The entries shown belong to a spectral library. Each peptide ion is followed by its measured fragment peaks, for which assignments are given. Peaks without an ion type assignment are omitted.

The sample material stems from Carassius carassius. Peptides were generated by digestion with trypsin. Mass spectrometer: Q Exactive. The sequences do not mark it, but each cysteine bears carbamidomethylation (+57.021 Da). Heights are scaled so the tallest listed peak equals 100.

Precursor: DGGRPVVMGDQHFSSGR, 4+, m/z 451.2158
158.09 6 y1-NH3
173.06 6 b2
175.12 80 y1
319.18 10 y3
345.67 12 y6(2+)
400.69 7 y7-H2O(2+)
401.18 31 y7-NH3(2+)
406.20 48 y4
553.27 61 y5
582.30 75 b6
681.36 38 b7
690.33 53 y6
990.43 100 y9
1121.48 85 y10
Estimated probability: 99%

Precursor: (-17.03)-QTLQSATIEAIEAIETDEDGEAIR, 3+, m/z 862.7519
157.13 4 AI-CO internal
175.12 14 y1
185.13 2 AI internal
187.14 2 TL-CO internal
195.08 2 b2-H2O
201.09 3 EA internal
215.14 2 TL internal
242.15 13 LQ internal
243.13 6 IE internal
288.20 3 y2
298.18 3 a3
308.16 10 b3-H2O
314.17 9 IEA internal
326.17 11 b3
343.20 10 TLQ internal
359.24 11 y3
415.22 6 ATIE internal
427.25 2 IEAI internal
454.23 25 b4
488.28 2 y4
523.25 22 b5-H2O
541.26 17 b5
545.30 38 y5
594.29 18 b6-H2O
612.30 4 b6
660.33 20 y6
695.34 21 b7-H2O
713.34 9 b7
771.37 3 y7-H2O
789.37 26 y7
808.42 17 b8-H2O
904.40 47 y8
955.47 5 b9
1005.44 57 y9
1026.52 13 b10
1116.48 17 y10-H2O
1117.47 6 y10-NH3
1134.49 100 y10
1229.55 5 y11-H2O
1247.57 42 y11
1318.62 43 y12
1429.66 17 y13-H2O
1447.65 21 y13
Estimated probability: 99%